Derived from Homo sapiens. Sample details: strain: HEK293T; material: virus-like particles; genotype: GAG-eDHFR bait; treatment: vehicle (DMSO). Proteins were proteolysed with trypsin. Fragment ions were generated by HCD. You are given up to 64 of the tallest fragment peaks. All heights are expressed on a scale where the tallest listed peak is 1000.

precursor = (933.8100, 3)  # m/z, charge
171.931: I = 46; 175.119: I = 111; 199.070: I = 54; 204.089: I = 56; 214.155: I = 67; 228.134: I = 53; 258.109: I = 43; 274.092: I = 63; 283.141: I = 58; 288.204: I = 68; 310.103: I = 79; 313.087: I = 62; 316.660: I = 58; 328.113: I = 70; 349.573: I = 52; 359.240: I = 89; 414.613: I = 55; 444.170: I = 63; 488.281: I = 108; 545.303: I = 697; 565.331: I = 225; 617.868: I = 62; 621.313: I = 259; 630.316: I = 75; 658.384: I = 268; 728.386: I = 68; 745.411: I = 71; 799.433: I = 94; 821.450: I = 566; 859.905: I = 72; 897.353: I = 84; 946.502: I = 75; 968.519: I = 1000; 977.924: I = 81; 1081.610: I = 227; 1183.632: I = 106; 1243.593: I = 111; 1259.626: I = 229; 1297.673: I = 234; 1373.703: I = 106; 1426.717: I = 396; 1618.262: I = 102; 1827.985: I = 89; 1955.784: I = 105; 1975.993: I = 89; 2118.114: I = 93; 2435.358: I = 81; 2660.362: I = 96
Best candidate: QILNLYAEENAIEDTIFYLGEALR picked at isotope +1
Assignment confidence: toss-up, 60%
Alternative assignments: QILN(deam)LYAEENAIEDTIFYLGEALR (long shot, 10%); QILNLYAEEN(deam)AIEDTIFYLGEALR (long shot, 10%); Q(deam)ILNLYAEENAIEDTIFYLGEALR (long shot, 10%)
Protein match: Tumor susceptibility gene 101 protein (TSG101, Q99816)
Protein positions: 327-350
Protein's organism: Homo sapiens
Neutral mass: 2798.408 Da (M+1 peak)
Assignments under the best match: y1 175.119; a2 214.155; int(LN) 228.134; int(GEA) 258.109; y2 288.204; y3 359.240; int(AEEN) 444.170; y4 488.281; y5 545.303; b5-NH3 565.331; y6 658.384; b7-NH3 799.433; y7 821.450; y8 968.519; y9 1081.610; b11 1259.626; y11 1297.673; y12 1426.717